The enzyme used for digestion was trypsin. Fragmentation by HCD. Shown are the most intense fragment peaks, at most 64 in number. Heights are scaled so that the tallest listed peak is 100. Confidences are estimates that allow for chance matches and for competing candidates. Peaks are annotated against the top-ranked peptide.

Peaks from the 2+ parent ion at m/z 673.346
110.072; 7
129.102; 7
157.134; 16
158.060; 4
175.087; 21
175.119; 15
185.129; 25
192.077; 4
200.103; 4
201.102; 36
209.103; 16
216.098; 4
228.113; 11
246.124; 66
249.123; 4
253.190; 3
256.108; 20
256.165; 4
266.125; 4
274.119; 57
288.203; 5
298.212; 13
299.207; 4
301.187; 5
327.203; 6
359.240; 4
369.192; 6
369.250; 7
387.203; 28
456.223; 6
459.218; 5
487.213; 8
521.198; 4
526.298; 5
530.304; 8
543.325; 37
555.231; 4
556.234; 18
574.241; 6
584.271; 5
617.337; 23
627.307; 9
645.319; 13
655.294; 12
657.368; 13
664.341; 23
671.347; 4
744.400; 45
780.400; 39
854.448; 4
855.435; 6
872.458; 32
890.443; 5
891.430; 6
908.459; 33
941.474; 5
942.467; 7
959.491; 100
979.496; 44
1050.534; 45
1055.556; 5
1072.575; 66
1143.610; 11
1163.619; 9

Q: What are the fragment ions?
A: y1 at 175.119, y2 at 288.203, y3 at 359.240, y5 at 543.325, y6 at 657.368, y7 at 744.400, y8 at 872.458, y9 at 959.491, y10 at 1072.575, y11 at 1143.610, b2 at 274.119, b3 at 387.203, y5-NH3 at 526.298, y8-H2O at 854.448, y8-NH3 at 855.435, y9-H2O at 941.474, y9-NH3 at 942.467, y10-NH3 at 1055.556, b2-H2O at 256.108, b3-H2O at 369.192, b4-H2O at 456.223, a1 at 175.087, a2 at 246.124, p-H2O^2 at 664.341, internal-AL-CO at 157.134, internal-AL at 185.129, internal-SQ at 216.098

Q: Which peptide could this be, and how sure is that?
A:
1. W[Oxidation]ALSQSNPSALR (0.90)